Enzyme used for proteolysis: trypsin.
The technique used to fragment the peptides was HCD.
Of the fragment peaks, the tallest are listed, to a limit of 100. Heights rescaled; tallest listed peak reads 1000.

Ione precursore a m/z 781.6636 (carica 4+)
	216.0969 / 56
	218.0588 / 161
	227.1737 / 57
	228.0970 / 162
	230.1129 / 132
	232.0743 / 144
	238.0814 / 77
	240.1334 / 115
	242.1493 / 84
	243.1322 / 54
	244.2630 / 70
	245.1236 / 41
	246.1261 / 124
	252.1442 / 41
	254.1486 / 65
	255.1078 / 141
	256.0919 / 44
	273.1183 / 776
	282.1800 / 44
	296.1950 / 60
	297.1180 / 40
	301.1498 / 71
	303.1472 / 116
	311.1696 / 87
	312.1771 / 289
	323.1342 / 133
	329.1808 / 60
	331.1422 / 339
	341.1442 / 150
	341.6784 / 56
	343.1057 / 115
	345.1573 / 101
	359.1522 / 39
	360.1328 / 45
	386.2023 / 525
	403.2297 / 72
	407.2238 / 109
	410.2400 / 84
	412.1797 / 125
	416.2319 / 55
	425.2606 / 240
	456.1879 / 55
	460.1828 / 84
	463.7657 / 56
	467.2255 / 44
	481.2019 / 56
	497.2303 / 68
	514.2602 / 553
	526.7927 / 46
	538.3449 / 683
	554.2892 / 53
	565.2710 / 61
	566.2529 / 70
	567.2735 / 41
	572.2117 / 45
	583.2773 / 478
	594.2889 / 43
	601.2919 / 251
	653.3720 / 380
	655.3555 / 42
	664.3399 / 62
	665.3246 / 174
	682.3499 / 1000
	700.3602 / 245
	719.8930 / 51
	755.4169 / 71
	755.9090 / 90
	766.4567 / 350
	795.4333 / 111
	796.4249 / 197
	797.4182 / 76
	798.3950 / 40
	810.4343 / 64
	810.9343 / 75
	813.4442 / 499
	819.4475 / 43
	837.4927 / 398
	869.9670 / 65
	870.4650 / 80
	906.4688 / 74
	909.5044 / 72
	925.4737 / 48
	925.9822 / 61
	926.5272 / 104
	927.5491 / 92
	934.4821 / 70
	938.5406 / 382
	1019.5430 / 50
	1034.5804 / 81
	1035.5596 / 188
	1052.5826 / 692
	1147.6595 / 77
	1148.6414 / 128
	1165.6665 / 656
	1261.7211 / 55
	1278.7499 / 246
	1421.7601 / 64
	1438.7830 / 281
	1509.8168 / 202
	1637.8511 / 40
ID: (cam)-SQLQSVLLC(cam)GIETQAC(cam)ILNTALDLLHR, probability 0.70 or anything else, probability 0.30
Annotation: 312.1771: y2, 425.2606: y3, 538.3449: y4, 653.3720: y5, 766.4567: y6, 837.4927: y7, 938.5406: y8, 1052.5826: y9, 526.7927: y9^2+, 1165.6665: y10, 1278.7499: y11, 1438.7830: y12, 719.8930: y12^2+, 1509.8168: y13, 755.4169: y13^2+, 819.4475: y14^2+, 869.9670: y15^2+, 934.4821: y16^2+, 1019.5430: y18^2+, 273.1183: b2, 386.2023: b3, 514.2602: b4, 601.2919: b5, 700.3602: b6, 813.4442: b7, 926.5272: b8, 410.2400: y7-18^2+, 1034.5804: y9-18, 1035.5596: y9-17, 1147.6595: y10-18, 1148.6414: y10-17, 1261.7211: y11-17, 1421.7601: y12-17, 810.4343: y14-18^2+, 810.9343: y14-17^2+, 925.4737: y16-18^2+, 255.1078: b2-18, 256.0919: b2-17, 497.2303: b4-17, 583.2773: b5-18, 682.3499: b6-18, 795.4333: b7-18, 796.4249: b7-17, 909.5044: b8-17, 245.1236: a2, 216.0969: int QS, 218.0588: int C(cam)G, 227.1737: int LL, 230.1129: int TQ, 232.0743: int AC(cam), 242.1493: int QL, 243.1322: int IE, 301.1498: int TQA, 311.1696: int LQS-18, 329.1808: int LQS, 331.1422: int LC(cam)G, 341.1442: int ETQ-18, 345.1573: int AC(cam)I, 359.1522: int ETQ, 360.1328: int QAC(cam), 460.1828: int C(cam)GIE, 870.4650: y15^2+ isotope, 925.9822: y16-18^2+ isotope